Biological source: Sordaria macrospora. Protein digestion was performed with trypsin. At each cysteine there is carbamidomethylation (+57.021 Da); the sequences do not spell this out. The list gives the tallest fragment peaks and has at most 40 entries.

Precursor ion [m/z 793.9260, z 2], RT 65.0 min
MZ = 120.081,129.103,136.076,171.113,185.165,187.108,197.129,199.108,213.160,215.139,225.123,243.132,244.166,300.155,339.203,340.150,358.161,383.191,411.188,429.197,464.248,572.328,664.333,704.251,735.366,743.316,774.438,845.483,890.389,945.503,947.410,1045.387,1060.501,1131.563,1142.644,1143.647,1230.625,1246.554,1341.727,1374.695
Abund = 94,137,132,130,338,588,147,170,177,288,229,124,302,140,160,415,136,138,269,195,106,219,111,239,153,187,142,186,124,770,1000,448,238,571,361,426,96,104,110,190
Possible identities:
1. VLGSVGEPIAAEVW[Dioxidation]K 0.90
Modified residues: dioxidation on W14; Formula: C72H115N17O23; Monoisotopic mass: 1585.8352 Da; Error: +1.4 ppm; Share of listed intensity explained: 31%; Bonds covered: 7 of 14; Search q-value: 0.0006; Measured neutral mass: 1585.837 Da
Ion assignments:
129.103	y1-H2O
185.165	a2
213.160	b2
300.155	int. AEV
339.203	b4-H2O
383.191	int. VGEP
464.248	y3
664.333	y5
735.366	y6
945.503	y8
1131.563	y10
1230.625	y11
1374.695	y13